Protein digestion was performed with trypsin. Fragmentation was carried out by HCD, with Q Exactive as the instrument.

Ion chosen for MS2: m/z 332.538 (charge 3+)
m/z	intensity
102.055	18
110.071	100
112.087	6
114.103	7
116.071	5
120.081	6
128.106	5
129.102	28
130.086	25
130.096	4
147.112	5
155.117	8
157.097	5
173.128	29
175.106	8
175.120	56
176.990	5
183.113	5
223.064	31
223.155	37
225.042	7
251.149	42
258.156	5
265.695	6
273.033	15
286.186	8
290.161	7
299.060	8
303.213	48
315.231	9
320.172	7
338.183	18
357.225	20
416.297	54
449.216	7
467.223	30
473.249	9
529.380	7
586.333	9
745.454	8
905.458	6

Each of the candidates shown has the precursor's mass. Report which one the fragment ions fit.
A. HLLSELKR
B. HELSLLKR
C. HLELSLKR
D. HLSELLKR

D = HLSELLKR. Ion types: b and y; matched: 5 for A, 5 for B, 5 for C and 8 for D.

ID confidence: confident, 99%
Fragment assignments:
175.120: y1
303.213: y2
416.297: y3
529.380: y4
745.454: y6
251.149: b2
338.183: b3
467.223: b4
286.186: y2-NH3
320.172: b3-H2O
449.216: b4-H2O
223.155: a2
102.055: imm(E)
110.071: imm(H)
112.087: imm(R-NH3)